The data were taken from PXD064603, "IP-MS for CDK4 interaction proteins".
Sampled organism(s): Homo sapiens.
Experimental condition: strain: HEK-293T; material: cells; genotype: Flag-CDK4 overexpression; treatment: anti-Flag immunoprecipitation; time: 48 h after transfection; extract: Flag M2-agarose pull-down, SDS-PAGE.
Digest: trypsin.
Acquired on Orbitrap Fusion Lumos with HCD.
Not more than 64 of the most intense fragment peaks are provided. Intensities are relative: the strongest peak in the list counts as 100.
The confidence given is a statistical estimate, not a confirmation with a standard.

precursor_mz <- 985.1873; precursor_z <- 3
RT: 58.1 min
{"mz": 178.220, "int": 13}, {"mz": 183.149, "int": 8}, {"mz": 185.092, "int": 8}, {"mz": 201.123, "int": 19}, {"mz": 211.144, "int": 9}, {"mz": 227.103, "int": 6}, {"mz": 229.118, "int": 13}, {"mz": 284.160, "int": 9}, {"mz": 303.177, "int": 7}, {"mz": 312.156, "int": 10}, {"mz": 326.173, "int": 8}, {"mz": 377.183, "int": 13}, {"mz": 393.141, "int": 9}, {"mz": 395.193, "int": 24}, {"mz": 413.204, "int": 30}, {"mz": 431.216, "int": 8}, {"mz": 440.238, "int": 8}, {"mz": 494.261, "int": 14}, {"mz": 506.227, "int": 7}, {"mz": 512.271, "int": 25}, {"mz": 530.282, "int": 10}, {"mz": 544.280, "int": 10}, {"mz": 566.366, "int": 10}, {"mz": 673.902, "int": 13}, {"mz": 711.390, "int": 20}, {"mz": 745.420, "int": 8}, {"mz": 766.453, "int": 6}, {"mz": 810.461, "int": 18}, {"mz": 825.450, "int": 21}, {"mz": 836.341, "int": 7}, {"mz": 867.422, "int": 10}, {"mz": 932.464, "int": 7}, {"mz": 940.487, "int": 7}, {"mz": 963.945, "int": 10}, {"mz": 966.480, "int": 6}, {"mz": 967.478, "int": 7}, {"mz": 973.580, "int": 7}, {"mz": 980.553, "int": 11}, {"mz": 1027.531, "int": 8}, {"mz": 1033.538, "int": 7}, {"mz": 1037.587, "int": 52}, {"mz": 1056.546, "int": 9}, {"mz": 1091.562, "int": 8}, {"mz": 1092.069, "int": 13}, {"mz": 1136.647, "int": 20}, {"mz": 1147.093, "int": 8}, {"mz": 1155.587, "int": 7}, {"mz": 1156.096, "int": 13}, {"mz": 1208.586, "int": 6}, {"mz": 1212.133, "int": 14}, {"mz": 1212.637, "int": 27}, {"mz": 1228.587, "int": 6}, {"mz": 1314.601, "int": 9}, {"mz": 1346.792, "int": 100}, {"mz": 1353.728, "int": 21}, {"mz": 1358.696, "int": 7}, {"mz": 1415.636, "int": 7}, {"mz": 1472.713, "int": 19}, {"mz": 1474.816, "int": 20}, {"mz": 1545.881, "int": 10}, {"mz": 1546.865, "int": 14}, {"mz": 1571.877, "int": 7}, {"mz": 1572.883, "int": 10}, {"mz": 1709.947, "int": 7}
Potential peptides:
1. EVTTVLQADSAEYAQ(deam)PLVGGIVGTLHQR | tentative
2. EVTTVLQADSAEYAQPLVGGIVGTLHQR picked at isotope +1 | doubtful
Taxon: Homo sapiens
Measured neutral mass: 2952.540 Da
Peaks accounted for (top candidate):
{"mz": 178.220, "int": 13} n/a, {"mz": 183.149, "int": 8} PL-28 internal, {"mz": 185.092, "int": 8} n/a, {"mz": 201.123, "int": 19} a2, {"mz": 211.144, "int": 9} PL internal, {"mz": 227.103, "int": 6} Q(deam)P internal, {"mz": 229.118, "int": 13} b2, {"mz": 284.160, "int": 9} n/a, {"mz": 303.177, "int": 7} y2, {"mz": 312.156, "int": 10} b3-18, {"mz": 326.173, "int": 8} n/a, {"mz": 377.183, "int": 13} n/a, {"mz": 393.141, "int": 9} n/a, {"mz": 395.193, "int": 24} n/a, {"mz": 413.204, "int": 30} b4-18, {"mz": 431.216, "int": 8} b4, {"mz": 440.238, "int": 8} y3, {"mz": 494.261, "int": 14} n/a, {"mz": 506.227, "int": 7} n/a, {"mz": 512.271, "int": 25} b5-18, {"mz": 530.282, "int": 10} b5, {"mz": 544.280, "int": 10} n/a, {"mz": 566.366, "int": 10} n/a, {"mz": 673.902, "int": 13} y13^2, {"mz": 711.390, "int": 20} y6, {"mz": 745.420, "int": 8} n/a, {"mz": 766.453, "int": 6} n/a, {"mz": 810.461, "int": 18} y7, {"mz": 825.450, "int": 21} b8-17, {"mz": 836.341, "int": 7} n/a, {"mz": 867.422, "int": 10} n/a, {"mz": 932.464, "int": 7} n/a, {"mz": 940.487, "int": 7} n/a, {"mz": 963.945, "int": 10} n/a, {"mz": 966.480, "int": 6} n/a, {"mz": 967.478, "int": 7} n/a, {"mz": 973.580, "int": 7} n/a, {"mz": 980.553, "int": 11} y9, {"mz": 1027.531, "int": 8} n/a, {"mz": 1033.538, "int": 7} n/a, {"mz": 1037.587, "int": 52} y10, {"mz": 1056.546, "int": 9} y20^2, {"mz": 1091.562, "int": 8} n/a, {"mz": 1092.069, "int": 13} y21^2, {"mz": 1136.647, "int": 20} y11, {"mz": 1147.093, "int": 8} y22-18^2, {"mz": 1155.587, "int": 7} n/a, {"mz": 1156.096, "int": 13} y22^2, {"mz": 1208.586, "int": 6} n/a, {"mz": 1212.133, "int": 14} n/a, {"mz": 1212.637, "int": 27} y23^2, {"mz": 1228.587, "int": 6} n/a, {"mz": 1314.601, "int": 9} n/a, {"mz": 1346.792, "int": 100} y13, {"mz": 1353.728, "int": 21} n/a, {"mz": 1358.696, "int": 7} n/a, {"mz": 1415.636, "int": 7} n/a, {"mz": 1472.713, "int": 19} n/a, {"mz": 1474.816, "int": 20} n/a, {"mz": 1545.881, "int": 10} n/a, {"mz": 1546.865, "int": 14} y15, {"mz": 1571.877, "int": 7} n/a, {"mz": 1572.883, "int": 10} n/a, {"mz": 1709.947, "int": 7} y16